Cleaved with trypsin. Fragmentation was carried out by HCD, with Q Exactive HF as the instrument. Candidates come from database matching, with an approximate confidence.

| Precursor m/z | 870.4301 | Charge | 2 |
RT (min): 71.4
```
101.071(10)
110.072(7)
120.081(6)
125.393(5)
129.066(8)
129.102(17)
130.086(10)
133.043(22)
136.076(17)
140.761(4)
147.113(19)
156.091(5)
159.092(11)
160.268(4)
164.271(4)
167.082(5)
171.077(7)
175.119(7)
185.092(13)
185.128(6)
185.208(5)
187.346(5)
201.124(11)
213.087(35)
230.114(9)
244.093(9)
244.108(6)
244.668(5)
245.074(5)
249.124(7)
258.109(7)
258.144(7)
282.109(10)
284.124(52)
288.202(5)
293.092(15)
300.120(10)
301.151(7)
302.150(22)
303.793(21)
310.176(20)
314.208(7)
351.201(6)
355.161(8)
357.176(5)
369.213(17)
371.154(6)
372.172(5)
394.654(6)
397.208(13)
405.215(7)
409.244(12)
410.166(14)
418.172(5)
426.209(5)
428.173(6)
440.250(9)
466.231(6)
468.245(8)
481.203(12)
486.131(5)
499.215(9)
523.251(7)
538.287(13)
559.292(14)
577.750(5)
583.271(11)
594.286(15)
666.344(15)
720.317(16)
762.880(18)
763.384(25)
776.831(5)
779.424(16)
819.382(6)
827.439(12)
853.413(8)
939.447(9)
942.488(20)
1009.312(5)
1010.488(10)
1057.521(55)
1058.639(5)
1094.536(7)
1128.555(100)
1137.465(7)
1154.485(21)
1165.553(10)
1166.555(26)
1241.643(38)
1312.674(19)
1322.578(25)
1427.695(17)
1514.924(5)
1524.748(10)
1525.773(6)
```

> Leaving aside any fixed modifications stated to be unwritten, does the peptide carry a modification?
No modifications to list.

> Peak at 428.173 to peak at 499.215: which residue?
They sit 71.042 apart, and that matches alanine (A) (residue mass 71.037).

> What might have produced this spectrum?
#1 AGSPDALADYLQEVYK, near certain, 99%

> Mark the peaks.
101.071 is a2, 129.066 is b2, 129.102 is y1-H2O, 130.086 is y1-NH3, 136.076 is Imm-Y, 147.113 is y1, 282.109 is int(SPD-H2O), 284.124 is int(PDA), 300.120 is int(SPD), 310.176 is y2, 357.176 is int(QEV), 371.154 is int(SPDA), 397.208 is int(PDAL), 405.215 is int(YLQ), 409.244 is y3, 410.166 is b5-H2O, 428.173 is b5, 468.245 is int(PDALA), 481.203 is b6-H2O, 499.215 is b6, 538.287 is y4, 583.271 is int(PDALAD), 594.286 is b7-H2O, 666.344 is y5, 762.880 is y13++, 763.384 is y13++ M+1, 779.424 is y6, 942.488 is y7, 1057.521 is y8, 1128.555 is y9, 1241.643 is y10, 1312.674 is y11, 1427.695 is y12, 1524.748 is y13

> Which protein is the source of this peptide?
N-acetylneuraminate lyase (LOC116307528, A0A6P8J284, Actinia tenebrosa), residues 115 to 130.

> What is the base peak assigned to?
m/z 1128.555 is y9: the last 9 residues (ADYLQEVYK), charge 1+.